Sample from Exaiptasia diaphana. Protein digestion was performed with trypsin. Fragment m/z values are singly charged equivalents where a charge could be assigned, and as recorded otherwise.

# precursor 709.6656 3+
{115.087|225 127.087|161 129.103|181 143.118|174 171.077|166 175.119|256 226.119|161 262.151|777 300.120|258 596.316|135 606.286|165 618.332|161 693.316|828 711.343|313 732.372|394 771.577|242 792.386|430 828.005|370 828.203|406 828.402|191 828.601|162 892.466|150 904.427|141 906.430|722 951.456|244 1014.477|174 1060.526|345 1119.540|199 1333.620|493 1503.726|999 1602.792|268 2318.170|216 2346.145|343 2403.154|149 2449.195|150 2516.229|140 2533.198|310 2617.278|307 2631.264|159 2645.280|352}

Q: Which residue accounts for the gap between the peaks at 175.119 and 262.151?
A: A difference of 87.032 is observed; it matches serine (S), residue mass 87.032.

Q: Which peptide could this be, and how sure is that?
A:
- RQES(+79.97)IDKANVNVSASADSR [high, 99%]

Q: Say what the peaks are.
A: 175.12 y1; 262.15 y2; 596.32 b5-H3PO4; 606.29 y6; 693.32 y7; 711.34 b6-H3PO4; 792.39 y8; 906.43 y9; 1119.54 y11

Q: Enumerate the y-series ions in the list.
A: y1, y2, y6, y7, y8, y9 and y11.

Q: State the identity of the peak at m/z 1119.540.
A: m/z 1119.540, ion y11, the last 11 residues (NVNVSASADSR), charge 1+.

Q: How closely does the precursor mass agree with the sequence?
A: The calculated m/z is 709.6657, so the error is -0.2 ppm.

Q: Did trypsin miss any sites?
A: It contains 2, located after R1 and K7.